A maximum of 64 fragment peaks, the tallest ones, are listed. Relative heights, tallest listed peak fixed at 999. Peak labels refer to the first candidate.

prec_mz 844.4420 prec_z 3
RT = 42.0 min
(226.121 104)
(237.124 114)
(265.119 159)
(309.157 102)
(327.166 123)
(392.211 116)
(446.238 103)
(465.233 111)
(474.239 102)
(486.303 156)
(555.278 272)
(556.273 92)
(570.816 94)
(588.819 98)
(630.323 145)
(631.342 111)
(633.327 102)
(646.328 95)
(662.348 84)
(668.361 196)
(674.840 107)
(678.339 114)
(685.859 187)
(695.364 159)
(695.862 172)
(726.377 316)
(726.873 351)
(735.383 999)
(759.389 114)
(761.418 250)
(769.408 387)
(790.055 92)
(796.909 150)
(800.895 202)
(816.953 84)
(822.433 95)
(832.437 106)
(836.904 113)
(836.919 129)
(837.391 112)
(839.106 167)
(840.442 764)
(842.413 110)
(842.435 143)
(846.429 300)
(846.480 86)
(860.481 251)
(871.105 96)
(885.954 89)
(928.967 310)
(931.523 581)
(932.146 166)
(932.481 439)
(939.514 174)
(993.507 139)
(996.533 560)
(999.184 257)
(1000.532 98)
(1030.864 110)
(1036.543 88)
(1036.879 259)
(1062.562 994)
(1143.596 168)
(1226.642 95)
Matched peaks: {"309.157": "int PQT-H2O", "327.166": "int PQT", "392.211": "y4", "465.233": "int TIYS", "555.278": "y5", "630.323": "int PQTFGV", "662.348": "b6", "668.361": "y6", "678.339": "y13-NH3++", "685.859": "b13-H2O++", "726.377": "y14-H2O++", "726.873": "y14-NH3++", "735.383": "y14++", "759.389": "b14-H2O++", "761.418": "b7", "769.408": "y7", "796.909": "b15++", "800.895": "y15++", "822.433": "y8-H2O", "840.442": "y8", "846.429": "b16++", "860.481": "b8", "885.954": "y17++", "931.523": "b9", "932.481": "b18++", "939.514": "y9", "996.533": "y10", "1062.562": "b10", "1143.596": "y11", "1226.642": "y12-H2O"}
Possible peptides:
1) KTGFIDVVAMPQTFGVATIYSASK (prob. 0.99)
Elemental formula: C116H183N27O34S | Calculated monoisotopic mass: 2530.3141 Da | Error: -3.9 ppm | Bonds covered: 13 of 23 | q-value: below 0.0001 | From protein: Demethylmenaquinone methyltransferase (ubiE, A0A1G5AYG2)

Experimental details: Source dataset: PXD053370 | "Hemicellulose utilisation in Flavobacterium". Sample organism: Flavobacterium sp. F52. Sample conditions: strain: DSM2064 (UW101); material: whole cells; medium: minimal A medium with glucose. The protease here was trypsin. Data acquired on Orbitrap Fusion.